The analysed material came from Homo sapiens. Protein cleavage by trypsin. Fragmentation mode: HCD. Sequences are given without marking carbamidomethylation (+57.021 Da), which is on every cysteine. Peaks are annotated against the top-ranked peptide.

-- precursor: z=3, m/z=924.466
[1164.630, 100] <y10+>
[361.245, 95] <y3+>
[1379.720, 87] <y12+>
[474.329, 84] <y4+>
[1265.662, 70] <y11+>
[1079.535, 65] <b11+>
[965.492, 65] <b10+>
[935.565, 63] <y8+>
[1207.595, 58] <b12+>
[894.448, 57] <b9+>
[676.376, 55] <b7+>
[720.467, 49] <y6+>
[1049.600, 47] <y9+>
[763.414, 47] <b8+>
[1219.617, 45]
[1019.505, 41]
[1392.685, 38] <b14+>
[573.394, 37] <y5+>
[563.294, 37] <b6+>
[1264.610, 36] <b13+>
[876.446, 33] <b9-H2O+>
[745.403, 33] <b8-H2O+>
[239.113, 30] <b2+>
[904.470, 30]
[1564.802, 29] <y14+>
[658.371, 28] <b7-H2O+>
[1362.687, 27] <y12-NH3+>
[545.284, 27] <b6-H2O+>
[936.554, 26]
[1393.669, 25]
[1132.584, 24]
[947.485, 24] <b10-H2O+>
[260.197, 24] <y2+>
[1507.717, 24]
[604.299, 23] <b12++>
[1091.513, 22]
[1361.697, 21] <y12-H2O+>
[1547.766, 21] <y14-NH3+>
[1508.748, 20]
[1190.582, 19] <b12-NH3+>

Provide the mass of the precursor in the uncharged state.
From (m/z − 1.00728) × 3 we get 2770.376 Da.

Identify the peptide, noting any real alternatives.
{"HTGPGLLSMANQGQNTN(+0.98)NSQFVITLK": "90%", "HTGPGLLSMANQGQNTNN(+0.98)SQFVITLK": "5%"}
These differ only in where the modification sits.

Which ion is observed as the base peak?
That peak, m/z 1164.630, is y10+: the last 10 residues (NNSQFVITLK), charge 1+.

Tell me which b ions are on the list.
b2, b6, b7, b8, b9, b10, b11, b12, b13 and b14.

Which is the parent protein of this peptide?
E3 SUMO-protein ligase RanBP2 (RANBP2, P49792), residues 3152 to 3177.

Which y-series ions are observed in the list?
y2, y3, y4, y5, y6, y8, y9, y10, y11, y12 and y14.